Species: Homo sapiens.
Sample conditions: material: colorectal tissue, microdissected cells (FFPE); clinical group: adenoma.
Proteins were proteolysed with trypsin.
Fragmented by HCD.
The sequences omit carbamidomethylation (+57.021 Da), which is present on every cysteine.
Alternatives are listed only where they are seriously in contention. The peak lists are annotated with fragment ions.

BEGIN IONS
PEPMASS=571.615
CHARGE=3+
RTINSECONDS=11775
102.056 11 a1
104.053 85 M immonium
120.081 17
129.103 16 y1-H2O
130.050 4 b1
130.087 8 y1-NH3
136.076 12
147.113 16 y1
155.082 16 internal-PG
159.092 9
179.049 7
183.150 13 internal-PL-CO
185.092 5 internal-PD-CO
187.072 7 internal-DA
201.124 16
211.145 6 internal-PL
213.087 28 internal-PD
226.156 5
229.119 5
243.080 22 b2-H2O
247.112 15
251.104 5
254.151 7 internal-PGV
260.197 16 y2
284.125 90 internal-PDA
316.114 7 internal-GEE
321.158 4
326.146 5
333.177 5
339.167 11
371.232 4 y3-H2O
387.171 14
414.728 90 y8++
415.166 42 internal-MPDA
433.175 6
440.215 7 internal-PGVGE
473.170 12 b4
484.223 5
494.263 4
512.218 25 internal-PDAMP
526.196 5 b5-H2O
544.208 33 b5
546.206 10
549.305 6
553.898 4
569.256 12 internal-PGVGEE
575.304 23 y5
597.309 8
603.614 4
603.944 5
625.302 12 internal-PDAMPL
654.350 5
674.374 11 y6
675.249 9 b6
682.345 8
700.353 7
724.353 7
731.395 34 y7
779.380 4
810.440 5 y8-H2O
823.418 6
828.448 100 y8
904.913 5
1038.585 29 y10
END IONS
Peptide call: [Acetyl]-SMPDAMPLPGVGEELK (confident, 99%)
Modifications: acetylation on the N-terminus
Chemical formula: C74H121N17O25S2
Cleavages seen: 10 of 15
Protein's organism: Homo sapiens
Neutral mass: 1711.823 Da
Residues whose order the peaks leave open: M2-D4, P7-L8, G12-E14